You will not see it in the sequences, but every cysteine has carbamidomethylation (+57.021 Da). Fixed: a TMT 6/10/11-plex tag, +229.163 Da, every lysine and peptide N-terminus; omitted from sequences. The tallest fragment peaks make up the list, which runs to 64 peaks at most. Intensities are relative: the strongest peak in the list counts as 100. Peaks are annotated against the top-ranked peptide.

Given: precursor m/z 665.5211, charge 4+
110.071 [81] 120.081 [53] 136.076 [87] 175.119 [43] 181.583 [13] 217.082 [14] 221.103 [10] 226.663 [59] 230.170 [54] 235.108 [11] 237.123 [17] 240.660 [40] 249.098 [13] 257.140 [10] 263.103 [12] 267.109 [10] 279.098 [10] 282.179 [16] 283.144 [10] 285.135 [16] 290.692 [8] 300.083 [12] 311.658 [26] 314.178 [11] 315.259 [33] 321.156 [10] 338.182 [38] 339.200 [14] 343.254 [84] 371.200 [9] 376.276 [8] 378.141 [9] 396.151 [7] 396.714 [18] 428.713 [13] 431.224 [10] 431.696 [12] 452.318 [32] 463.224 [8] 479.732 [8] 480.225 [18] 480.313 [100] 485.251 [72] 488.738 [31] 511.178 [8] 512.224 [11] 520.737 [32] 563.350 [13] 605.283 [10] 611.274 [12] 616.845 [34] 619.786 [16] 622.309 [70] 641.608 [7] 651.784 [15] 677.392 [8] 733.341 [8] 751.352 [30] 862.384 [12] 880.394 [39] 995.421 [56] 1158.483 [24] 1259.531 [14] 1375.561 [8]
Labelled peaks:
  175.119 y1 +R
  338.182 y2 +Y
  485.251 y3 +F
  622.309 y4 +H
  311.658 y4²⁺
  751.352 y5 +E
  880.394 y6 +E
  995.421 y7 +D
  1158.483 y8 +Y
  1259.531 y9 +T
  343.254 b1 +L
  480.313 b2 +H
  240.660 b2²⁺
  314.178 b3²⁺ +M[+15.9949]
  371.200 b4²⁺ +N
  428.713 b5²⁺ +D
  321.156 y2-NH3
  605.283 y4-NH3
  733.341 y5-H2O
  862.384 y6-H2O
  431.696 y6-H2O²⁺
  563.350 b3-CH4SO
  677.392 b4-CH4SO
  463.224 b6-H3PO4²⁺
  520.737 b7-H3PO4²⁺
  651.784 b9-H3PO4²⁺
  315.259 a1
  452.318 a2
  217.082 int. DT
  235.108 int. DF-CO
  249.098 int. EH-H2O
  257.140 int. HF-CO
  263.103 int. DF
  267.109 int. EH
  279.098 int. YD
  285.135 int. HF
  378.141 int. EEH-H2O
  396.151 int. EEH
  511.178 int. DEEH
  110.071 imm H
  120.081 imm F
  136.076 imm Y
  230.170 intact tag
First choice: LHM[+15.9949]NDS[+79.9663]DFDTYDEEHFYR (99%)
Formula: C110[13C]4H157N27[15N]O42PS; Monoisotopic mass: 2658.0573 Da; Protein match: Tripartite motif protein, putative (PF3D7_1307900, Q8IEN6); Species: Plasmodium falciparum; Residues the ladder does not order: S6-D9

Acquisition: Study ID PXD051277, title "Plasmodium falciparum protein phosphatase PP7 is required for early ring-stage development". Taxonomy: Plasmodium falciparum 3D7. Conditions of this sample: strain: 3D7 DiCre PP7-HA:loxP; material: schizonts (saponin-lysed parasite pellet); medium: RPMI 1640 with Albumax II in human erythrocytes; extract: SMOAC phosphopeptide enrichment, basic reversed-phase fractionation; tmt channels: vehicle (DMSO) vs rapamycin-induced PP7 disruption, 5 each; fraction: fraction 4. The enzyme used for digestion was trypsin. Instrument: Orbitrap Eclipse, HCD.